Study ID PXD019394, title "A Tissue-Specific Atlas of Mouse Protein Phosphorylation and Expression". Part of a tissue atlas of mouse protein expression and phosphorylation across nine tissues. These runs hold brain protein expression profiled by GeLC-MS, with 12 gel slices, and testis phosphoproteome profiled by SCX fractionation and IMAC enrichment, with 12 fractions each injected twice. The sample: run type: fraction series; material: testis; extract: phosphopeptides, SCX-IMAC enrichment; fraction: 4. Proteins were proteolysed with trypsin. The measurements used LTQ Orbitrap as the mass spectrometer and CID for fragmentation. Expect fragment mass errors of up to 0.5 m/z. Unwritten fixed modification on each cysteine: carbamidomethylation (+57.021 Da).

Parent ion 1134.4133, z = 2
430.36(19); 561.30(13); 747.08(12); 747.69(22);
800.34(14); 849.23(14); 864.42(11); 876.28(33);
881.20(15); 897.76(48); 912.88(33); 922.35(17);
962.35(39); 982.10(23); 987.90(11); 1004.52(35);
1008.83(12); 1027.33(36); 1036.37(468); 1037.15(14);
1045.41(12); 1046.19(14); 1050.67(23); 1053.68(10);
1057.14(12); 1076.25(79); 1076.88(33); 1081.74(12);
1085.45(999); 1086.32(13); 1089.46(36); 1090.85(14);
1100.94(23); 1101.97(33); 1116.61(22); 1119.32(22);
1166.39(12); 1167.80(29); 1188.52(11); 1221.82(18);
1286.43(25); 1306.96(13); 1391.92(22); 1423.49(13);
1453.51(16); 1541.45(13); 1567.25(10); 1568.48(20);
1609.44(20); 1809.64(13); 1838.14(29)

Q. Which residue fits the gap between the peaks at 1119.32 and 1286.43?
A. That is a gap of 167.11, so it matches serine (S) with phosphorylation (residue mass 167.00).

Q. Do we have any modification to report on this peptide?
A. Yes. To be listed: phosphorylation on S6 and phosphorylation on S8.

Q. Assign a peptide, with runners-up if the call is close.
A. {"YYEEDS(ph)DS(ph)DKEWMAALR": "85%", "YY(ph)EEDSDS(ph)DKEWMAALR": "10%"}

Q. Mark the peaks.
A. 876.28 is y7, 897.76 is y14-H2O 2+, 962.35 is y15-H2O 2+, 982.10 is b7, 1004.52 is y8, 1085.45 is prec-H3PO4 2+, 1119.32 is y9, 1188.52 is y10-H3PO4, 1286.43 is y10, 1609.44 is b12-H3PO4

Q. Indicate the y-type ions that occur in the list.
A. y7, y8, y9 and y10.

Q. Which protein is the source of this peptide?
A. E3 ubiquitin-protein ligase Praja-1 (Pja1, O55176), residues 312 to 328.

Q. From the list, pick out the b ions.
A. b7.